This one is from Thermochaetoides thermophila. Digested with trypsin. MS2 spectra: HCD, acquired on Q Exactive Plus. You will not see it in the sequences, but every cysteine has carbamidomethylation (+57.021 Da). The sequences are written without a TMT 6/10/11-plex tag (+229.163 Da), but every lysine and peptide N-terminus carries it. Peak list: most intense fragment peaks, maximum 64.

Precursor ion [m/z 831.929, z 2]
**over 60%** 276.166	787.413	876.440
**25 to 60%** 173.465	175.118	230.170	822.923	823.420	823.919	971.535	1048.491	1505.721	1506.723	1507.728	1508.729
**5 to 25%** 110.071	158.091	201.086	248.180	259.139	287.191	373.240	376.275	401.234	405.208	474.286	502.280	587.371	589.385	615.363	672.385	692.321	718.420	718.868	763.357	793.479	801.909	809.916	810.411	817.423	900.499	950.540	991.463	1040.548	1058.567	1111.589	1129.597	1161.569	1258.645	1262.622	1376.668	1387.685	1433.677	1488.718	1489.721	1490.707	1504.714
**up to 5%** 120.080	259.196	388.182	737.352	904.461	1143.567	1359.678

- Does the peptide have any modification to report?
  No reportable modification.

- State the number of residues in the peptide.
  Peptide length = 14 residues.

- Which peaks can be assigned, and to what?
  158.09: y1-NH3
175.12: y1
201.09: int(AE)
230.17: whole tag
259.14: y2-NH3
259.20: a1
276.17: y2
287.19: b1
373.24: a2
388.18: y3-NH3
401.23: b2
405.21: y3
474.29: a3
502.28: b3
587.37: a4
615.36: b4
672.39: b5
692.32: y6
763.36: y7
787.41: b6
822.92: parent-H2O^2
823.42: parent-NH3^2
823.92: parent-NH3^2 13C
876.44: y8
900.50: b7
971.54: b8
991.46: y9
1040.55: b9-H2O
1048.49: y10
1058.57: b9
1111.59: b10-H2O
1129.60: b10
1143.57: y11-H2O
1161.57: y11
1258.65: b11
1262.62: y12
1376.67: y13
1387.69: b12

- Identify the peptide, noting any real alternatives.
  1. GNTLGDLASAEETR 99%

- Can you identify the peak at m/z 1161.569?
  Identity of m/z 1161.569: y11 - the last 11 residues (LGDLASAEETR), charge 1+.

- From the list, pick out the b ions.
  b1, b2, b3, b4, b5, b6, b7, b8, b9, b10, b11 and b12.

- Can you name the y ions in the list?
  y1, y2, y3, y6, y7, y8, y9, y10, y11, y12 and y13.